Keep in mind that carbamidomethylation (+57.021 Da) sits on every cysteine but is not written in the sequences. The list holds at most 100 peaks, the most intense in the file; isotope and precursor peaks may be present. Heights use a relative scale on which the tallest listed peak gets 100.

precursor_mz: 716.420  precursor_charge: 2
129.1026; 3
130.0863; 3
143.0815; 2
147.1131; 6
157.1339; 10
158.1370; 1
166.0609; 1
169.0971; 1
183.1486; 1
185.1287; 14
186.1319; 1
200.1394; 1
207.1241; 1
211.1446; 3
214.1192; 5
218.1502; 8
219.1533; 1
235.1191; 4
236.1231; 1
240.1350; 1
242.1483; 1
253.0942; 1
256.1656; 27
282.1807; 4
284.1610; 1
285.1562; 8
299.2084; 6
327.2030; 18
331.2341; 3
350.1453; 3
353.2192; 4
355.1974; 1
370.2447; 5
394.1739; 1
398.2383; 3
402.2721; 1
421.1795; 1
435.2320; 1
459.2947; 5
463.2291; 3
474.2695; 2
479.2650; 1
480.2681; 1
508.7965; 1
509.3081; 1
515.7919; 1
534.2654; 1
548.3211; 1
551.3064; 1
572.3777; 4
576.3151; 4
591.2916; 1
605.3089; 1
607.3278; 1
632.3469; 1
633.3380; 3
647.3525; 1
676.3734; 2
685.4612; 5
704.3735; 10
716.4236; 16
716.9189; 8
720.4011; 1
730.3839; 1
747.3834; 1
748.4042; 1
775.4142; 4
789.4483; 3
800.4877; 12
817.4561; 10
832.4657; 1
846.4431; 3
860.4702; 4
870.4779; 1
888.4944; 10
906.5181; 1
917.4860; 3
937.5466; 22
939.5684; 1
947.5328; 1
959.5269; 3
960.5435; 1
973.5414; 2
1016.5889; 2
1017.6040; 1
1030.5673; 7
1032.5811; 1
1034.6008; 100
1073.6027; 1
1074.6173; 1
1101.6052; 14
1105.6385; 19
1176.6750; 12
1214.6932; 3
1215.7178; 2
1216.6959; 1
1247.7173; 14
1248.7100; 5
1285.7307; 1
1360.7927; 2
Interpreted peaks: 129.1026: y1-H2O, 130.0863: y1-NH3, 143.0815: internal AA, 147.1131: y1, 157.1339: a2, 158.1370: a2 13C, 169.0971: internal AP, 185.1287: b2, 186.1319: b2 13C, 200.1394: y2-H2O, 207.1241: internal PH-CO, 214.1192: internal AAA, 218.1502: y2, 219.1533: y2 13C, 235.1191: internal PH, 236.1231: internal PH 13C, 240.1350: internal AAP, 242.1483: internal LGA, 253.0942: internal HD, 256.1656: b3, 299.2084: a4, 327.2030: b4, 331.2341: y3, 350.1453: internal PHD, 370.2447: a5, 398.2383: b5, 402.2721: y4, 459.2947: y5, 463.2291: internal PHDL, 479.2650: internal HDLL, 508.7965: y10-H2O²⁺, 515.7919: b11²⁺, 551.3064: b12²⁺, 572.3777: y6, 576.3151: internal PHDLL, 632.3469: b7, 633.3380: internal PHDLLG, 685.4612: y7, 716.4236: p²⁺, 716.9189: p²⁺ 13C, 747.3834: b8, 800.4877: y8, 832.4657: a9, 860.4702: b9, 937.5466: y9, 973.5414: b10, 1016.5889: y10-H2O, 1030.5673: b11, 1034.6008: y10, 1101.6052: b12, 1105.6385: y11, 1176.6750: y12, 1214.6932: b13, 1247.7173: y13, 1248.7100: y13 13C, 1285.7307: b14, 1360.7927: y14
Candidate: ALAAAPHDLLGALAK
Reliability: 99%
Competing matches: none close
PTMs: none
Formula: C65H110N18O18
Intensity explained: 82%
Source protein: Pseudouridylate synthase 7 homolog (LOC113495350, A0A7E5VNC8)
Position in protein: 437-451
Observed mass: 1430.825 Da

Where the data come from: The study's record names Spodoptera frugiperda and Trichoplusia ni. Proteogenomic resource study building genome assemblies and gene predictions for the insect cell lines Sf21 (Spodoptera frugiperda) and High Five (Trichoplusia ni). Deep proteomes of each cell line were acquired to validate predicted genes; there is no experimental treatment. Digested with trypsin. The peak lists were processed by MaxQuant, which moves fragments of known charge to their 1+ m/z.